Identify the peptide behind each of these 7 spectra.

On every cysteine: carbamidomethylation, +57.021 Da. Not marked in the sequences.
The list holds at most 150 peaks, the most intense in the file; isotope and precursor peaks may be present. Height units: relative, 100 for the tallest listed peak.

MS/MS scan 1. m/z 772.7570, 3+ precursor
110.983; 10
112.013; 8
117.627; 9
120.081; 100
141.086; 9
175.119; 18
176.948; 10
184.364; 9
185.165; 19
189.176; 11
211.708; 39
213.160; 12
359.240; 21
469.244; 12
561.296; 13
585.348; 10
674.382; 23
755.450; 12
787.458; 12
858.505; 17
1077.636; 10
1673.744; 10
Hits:
  VLNSALAAQDLSGFAALLSDIAR: highly likely
Explained peaks: imm. F (120.081) | y6 (674.382) | y3 (359.240) | a2 (185.165) | y1 (175.119) | y8 (858.505) | y5 (561.296) | y7 (787.458) | b2 (213.160)

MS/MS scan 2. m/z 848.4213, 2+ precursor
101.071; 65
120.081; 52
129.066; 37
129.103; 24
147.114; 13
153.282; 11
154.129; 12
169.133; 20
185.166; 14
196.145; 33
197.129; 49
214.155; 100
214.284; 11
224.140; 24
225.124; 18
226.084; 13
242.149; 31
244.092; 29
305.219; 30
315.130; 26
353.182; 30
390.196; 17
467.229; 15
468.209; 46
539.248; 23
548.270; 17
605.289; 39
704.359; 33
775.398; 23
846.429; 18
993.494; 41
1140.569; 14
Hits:
  QIQDAFFAAVGGTNEK: almost certain
Explained peaks: a2 (214.155) | a1 (101.071) | imm. F (120.081) | b4-NH3 (468.209) | y10 (993.494) | y6 (605.289) | y7 (704.359) | b2 (242.149) | b3-NH3 (353.182) | int(QD) (244.092) | int(QDA) (315.130) | y1-H2O (129.103) | b2-H2O (224.140) | y8 (775.398) | b5-NH3 (539.248) | b2-NH3 (225.124) | y9 (846.429) | y5 (548.270) | y3 (390.196) | b4-H2O (467.229) | y11 (1140.569) | y1 (147.114)

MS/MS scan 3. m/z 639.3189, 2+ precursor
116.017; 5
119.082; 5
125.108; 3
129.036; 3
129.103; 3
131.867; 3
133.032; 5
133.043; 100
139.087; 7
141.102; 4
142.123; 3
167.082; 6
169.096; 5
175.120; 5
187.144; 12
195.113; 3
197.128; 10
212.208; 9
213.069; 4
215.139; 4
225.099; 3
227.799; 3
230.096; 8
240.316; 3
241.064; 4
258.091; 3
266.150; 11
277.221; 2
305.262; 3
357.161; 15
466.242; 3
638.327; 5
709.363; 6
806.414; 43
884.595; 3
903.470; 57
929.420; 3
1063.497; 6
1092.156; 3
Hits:
  LTCPPATAYGAR: almost certain
Explained peaks: imm. C(cam) (133.043) | y9 (903.470) | y8 (806.414) | b3-H2O (357.161) | a2 (187.144) | int(PPA) (266.150) | b2-H2O (197.128) | int(CP-CO) (230.096) | y7 (709.363) | y10 (1063.497) | y1 (175.120) | int(PA) (169.096) | b2 (215.139) | int(PA-CO) (141.102) | int(PP) (195.113) | int(CP) (258.091) | y4 (466.242)

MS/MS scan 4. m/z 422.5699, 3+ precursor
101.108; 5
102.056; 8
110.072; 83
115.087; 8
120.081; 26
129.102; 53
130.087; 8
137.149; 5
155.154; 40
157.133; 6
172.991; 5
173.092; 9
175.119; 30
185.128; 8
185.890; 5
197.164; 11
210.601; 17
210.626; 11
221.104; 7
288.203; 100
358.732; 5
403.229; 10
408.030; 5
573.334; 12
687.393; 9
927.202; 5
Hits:
  KLAEHNGIDIR: highly likely
Explained peaks: y2 (288.203) | imm. H (110.072) | y1 (175.119) | y5 (573.334) | y3 (403.229) | int(LA) (185.128) | imm. E (102.056) | int(LA-CO) (157.133) | a1 (101.108)

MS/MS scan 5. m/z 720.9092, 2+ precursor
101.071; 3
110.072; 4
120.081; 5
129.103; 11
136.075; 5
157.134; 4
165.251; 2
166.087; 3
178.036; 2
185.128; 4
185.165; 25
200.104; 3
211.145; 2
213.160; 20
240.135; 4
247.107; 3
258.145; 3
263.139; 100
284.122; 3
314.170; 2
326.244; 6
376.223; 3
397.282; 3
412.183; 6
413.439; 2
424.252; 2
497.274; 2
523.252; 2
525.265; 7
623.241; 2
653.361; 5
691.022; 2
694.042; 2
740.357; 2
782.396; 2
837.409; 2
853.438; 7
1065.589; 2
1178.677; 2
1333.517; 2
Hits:
  VILAEKPDAQLPF: almost certain
Explained peaks: y2 (263.139) | a2 (185.165) | b2 (213.160) | int(PDAQL) (525.265) | int(PDAQ) (412.183) | b3 (326.244) | imm. F (120.081) | int(LA) (185.128) | int(LA-CO) (157.134) | int(EK-H2O) (240.135) | imm. Q (101.071) | b4 (397.282) | int(PDA) (284.122) | y3 (376.223) | y1 (166.087) | int(EK) (258.145) | int(AQ) (200.104) | int(LAE) (314.170) | b11 (1178.677) | int(LP) (211.145) | b10 (1065.589)

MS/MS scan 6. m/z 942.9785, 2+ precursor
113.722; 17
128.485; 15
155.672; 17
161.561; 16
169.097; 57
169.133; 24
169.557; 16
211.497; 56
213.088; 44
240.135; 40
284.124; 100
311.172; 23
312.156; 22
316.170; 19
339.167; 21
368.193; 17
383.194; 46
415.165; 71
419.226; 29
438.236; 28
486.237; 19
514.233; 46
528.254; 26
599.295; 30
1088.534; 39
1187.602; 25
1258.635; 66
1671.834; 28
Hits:
  VPDAMIAVANNQLESGQK: highly likely
Explained peaks: int(PDA) (284.124) | int(PDAM) (415.165) | y12 (1258.635) | b4 (383.194) | b5 (514.233) | y10 (1088.534) | y4 (419.226) | y11 (1187.602) | a2 (169.133) | b3 (312.156) | int(AMI) (316.170) | a5 (486.237)

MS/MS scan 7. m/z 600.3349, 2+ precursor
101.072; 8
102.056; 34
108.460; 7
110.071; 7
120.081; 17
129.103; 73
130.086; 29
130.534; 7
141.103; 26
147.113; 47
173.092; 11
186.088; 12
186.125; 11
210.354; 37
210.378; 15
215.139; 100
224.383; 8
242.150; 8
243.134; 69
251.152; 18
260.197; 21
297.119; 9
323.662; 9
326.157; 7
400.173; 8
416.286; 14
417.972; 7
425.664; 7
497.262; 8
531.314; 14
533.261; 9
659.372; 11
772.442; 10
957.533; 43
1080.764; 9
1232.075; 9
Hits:
  IEANLQDGVLK: almost certain
Explained peaks: a2 (215.139) | y1-H2O (129.103) | b2 (243.134) | y1 (147.113) | y9 (957.533) | imm. E (102.056) | y1-NH3 (130.086) | y2 (260.197) | y4 (416.286) | y5 (531.314) | int(AN) (186.088) | y6 (659.372) | imm. Q (101.072) | int(LQ) (242.150)

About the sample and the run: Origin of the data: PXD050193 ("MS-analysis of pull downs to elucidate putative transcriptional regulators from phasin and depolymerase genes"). The sample was obtained from Cupriavidus necator H16. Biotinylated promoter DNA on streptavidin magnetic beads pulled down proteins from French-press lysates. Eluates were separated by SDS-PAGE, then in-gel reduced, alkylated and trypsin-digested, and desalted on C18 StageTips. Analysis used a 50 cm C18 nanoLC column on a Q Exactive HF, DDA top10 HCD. Proteins were proteolysed with trypsin. Spectra from Q Exactive HF. Note that fragments of known charge are reported as if singly charged.